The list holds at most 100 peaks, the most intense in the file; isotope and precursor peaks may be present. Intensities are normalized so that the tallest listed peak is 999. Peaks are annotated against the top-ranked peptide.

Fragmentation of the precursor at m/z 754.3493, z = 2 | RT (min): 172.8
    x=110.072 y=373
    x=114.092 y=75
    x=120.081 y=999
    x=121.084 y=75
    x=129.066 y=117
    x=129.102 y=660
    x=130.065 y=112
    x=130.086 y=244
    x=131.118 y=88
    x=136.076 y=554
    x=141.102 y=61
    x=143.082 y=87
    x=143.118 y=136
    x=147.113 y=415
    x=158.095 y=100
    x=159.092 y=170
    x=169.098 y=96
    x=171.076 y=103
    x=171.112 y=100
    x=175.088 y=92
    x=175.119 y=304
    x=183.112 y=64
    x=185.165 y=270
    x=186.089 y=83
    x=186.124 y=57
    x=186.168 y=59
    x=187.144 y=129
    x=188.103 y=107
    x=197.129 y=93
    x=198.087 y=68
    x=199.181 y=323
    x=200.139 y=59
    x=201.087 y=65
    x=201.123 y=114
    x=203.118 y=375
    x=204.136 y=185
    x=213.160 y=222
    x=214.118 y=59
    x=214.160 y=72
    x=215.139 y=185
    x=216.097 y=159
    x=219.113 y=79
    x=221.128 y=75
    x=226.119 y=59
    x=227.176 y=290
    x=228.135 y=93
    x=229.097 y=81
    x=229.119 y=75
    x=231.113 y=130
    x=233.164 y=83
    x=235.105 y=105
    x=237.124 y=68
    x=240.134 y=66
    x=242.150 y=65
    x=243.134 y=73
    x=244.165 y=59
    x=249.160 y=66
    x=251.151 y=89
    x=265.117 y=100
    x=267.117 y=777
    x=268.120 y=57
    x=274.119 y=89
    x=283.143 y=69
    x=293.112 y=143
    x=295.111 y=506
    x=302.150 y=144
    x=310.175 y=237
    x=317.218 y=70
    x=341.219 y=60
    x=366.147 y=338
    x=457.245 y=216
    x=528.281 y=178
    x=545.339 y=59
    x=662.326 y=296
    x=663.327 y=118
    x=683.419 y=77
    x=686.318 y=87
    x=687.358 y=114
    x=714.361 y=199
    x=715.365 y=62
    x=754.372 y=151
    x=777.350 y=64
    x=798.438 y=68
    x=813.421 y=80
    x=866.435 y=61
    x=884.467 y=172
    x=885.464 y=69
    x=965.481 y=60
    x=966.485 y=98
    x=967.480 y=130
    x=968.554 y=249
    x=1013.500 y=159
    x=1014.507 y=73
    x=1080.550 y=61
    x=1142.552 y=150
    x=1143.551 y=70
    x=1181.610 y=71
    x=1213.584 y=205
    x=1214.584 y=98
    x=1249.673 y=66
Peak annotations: imm. F (120.08) | imm. F M+1 (121.08) | y1-18 (129.10) | y1-17 (130.09) | imm. Y (136.08) | y1 (147.11) | imm. W (159.09) | b2-64 (231.11) | a2 (267.12) | a2 M+1 (268.12) | b2 (295.11) | b3-64 (302.15) | y2 (310.18) | b3 (366.15) | y3 (457.25) | y4 (528.28) | y5 (714.36) | y5 M+1 (715.37) | y7 (884.47) | y7 M+1 (885.46) | y8 (1013.50) | y8 M+1 (1014.51) | y9 (1142.55) | y9 M+1 (1143.55) | y10 (1213.58) | y10 M+1 (1214.58)
Peptide call: M(ox)FAEEGIWAFYK
Confidence in the match: 99%
Formula: C73H98N14O19S | Mass error: -0.9 ppm | Intensity explained: 45% | Cleavages seen: 9 of 11 | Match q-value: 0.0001 | Protein match: Solute carrier family 25 member 3 (SLC25A3, A0A674H361) | Location: 204-215 | Organism: Taeniopygia guttata | Observed mass: 1506.684 Da | Residues whose order the peaks leave open: M1-F2, G6-I7

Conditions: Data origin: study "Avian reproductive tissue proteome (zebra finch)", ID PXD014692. This sample is of Taeniopygia guttata origin. The sample: run type: fraction series; extract: RIPA buffer protein extract, SDS-PAGE in-gel tryptic digest. Digestion enzyme: trypsin. Fragmentation was carried out by HCD, with Q Exactive as the instrument.